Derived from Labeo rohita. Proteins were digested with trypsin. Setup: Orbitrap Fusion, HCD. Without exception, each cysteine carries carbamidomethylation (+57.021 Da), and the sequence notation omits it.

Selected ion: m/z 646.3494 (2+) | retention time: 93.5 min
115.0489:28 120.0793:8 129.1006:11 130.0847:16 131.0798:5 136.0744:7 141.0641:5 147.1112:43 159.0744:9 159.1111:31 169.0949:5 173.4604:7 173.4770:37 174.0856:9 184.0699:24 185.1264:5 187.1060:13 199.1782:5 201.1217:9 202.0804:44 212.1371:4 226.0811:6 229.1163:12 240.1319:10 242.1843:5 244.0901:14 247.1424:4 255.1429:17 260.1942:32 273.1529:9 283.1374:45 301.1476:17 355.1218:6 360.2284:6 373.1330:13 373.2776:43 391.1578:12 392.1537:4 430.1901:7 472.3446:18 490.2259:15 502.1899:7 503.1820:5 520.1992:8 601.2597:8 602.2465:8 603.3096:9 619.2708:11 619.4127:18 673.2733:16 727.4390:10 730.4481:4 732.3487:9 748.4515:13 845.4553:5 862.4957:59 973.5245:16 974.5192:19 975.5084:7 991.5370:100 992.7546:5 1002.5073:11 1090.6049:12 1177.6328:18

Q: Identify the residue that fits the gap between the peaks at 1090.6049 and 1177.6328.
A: The residue mass of serine (S) is 87.0320, which matches the gap of 87.0279.

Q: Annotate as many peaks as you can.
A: 991.5370 is y8, 862.4957 is y7, 283.1374 is b3-H2O, 202.0804 is b2, 373.2776 is y3, 147.1112 is y1, 260.1942 is y2, 159.1111 is SV-CO internal, 115.0489 is b1, 184.0699 is b2-H2O, 974.5192 is y8-NH3, 619.4127 is y5, 472.3446 is y4, 1177.6328 is y10, 301.1476 is b3, 673.2733 is b6, 130.0847 is y1-NH3, 973.5245 is y8-H2O, 490.2259 is NEFV internal, 244.0901 is EN internal, 373.1330 is ENE internal, 187.1060 is SV internal, 748.4515 is y6, 391.1578 is NEF internal, 1090.6049 is y9, 229.1163 is VE internal, 129.1006 is y1-H2O, 273.1529 is a3, 174.0856 is a2, 201.1217 is VE-CO internal, 520.1992 is ENEF internal, 120.0793 is imm F, 430.1901 is b4, 355.1218 is ENE-H2O internal, 226.0811 is EN-H2O internal, 242.1843 is y2-H2O, 169.0949 is SV-H2O internal, 730.4481 is y6-H2O, 247.1424 is FV internal

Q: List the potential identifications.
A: [Carbamyl]-ASVENEFVLLK (90%)

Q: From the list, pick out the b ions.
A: b1, b2, b3, b4 and b6.

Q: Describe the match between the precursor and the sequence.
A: The computed m/z is 646.3483; the error is therefore +1.8 ppm.

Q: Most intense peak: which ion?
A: At m/z 991.5370: y8, corresponding to the last 8 residues (ENEFVLLK), charge 1+.

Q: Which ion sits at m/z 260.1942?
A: You are looking at y2 at m/z 260.1942, which corresponds to the last 2 residues (LK), charge 1+.